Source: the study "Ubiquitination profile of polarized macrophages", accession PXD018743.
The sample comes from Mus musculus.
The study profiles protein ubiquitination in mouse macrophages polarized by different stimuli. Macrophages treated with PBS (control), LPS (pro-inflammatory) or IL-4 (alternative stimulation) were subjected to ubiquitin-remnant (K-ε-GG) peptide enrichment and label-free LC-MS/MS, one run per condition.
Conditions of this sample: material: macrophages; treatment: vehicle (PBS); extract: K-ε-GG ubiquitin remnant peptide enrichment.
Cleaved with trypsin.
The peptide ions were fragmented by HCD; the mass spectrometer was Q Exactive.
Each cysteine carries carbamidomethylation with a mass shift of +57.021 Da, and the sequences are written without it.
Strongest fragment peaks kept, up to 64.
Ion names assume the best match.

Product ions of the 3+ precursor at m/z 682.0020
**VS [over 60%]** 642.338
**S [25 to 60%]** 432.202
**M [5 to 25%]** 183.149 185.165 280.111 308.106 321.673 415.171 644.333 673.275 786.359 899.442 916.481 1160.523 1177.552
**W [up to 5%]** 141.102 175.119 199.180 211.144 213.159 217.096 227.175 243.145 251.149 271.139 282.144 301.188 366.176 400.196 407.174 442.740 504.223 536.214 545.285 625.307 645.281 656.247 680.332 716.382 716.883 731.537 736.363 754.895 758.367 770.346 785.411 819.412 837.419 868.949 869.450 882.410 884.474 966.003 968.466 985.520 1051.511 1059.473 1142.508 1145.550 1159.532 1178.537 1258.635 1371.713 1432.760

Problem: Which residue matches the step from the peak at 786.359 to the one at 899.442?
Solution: The observed gap, 113.083, agrees with the residue mass of leucine or isoleucine (L/I), 113.084.

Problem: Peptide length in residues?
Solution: The peptide has 15 residues.

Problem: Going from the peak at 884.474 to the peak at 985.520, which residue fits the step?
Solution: Difference 101.046, in line with threonine (T) (residue mass 101.048).

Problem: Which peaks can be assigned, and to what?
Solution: 175.119 is y1 +R, 432.202 is y3 +PC, 545.285 is y4 +L, 642.338 is y5 +P, 321.673 is y5(2+), 884.474 is y6 +K[GG], 442.740 is y6(2+), 985.520 is y7 +T, 1145.550 is y8 +C, 1258.635 is y9 +L, 1371.713 is y10 +I, 754.895 is y11(2+) +H, 819.412 is y12(2+) +E, 868.949 is y13(2+) +V, 308.106 is b2 +CF, 407.174 is b3 +V, 536.214 is b4 +E, 673.275 is b5 +H, 786.359 is b6 +I, 899.442 is b7 +L, 1059.473 is b8 +C, 1160.523 is b9 +T, 415.171 is y3-NH3, 625.307 is y5-NH3, 1142.508 is b9-H2O, 280.111 is a2, 645.281 is a5, 758.367 is a6, 183.149 is internal-PL-CO, 199.180 is internal-IL-CO, 211.144 is internal-PL, 227.175 is internal-IL, 251.149 is internal-HI, 366.176 is internal-VEH, 504.223 is internal-CTK[GG], 869.450 is y13(2+) 13C

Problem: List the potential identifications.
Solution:
* CFVEHILCTK[GG]PLPCR	very high

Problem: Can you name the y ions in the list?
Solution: y1, y3, y4, y5, y6, y7, y8, y9, y10, y11, y12 and y13.

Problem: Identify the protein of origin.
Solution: Nuclear pore complex protein Nup88 (Nup88, Q8CEC0), residues 448 to 462; it is shared, with other genes numbering 1.

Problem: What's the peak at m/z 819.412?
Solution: m/z 819.412 is due to y12(2+), that is, the last 12 residues (EHILCTKPLPCR), charge 2+.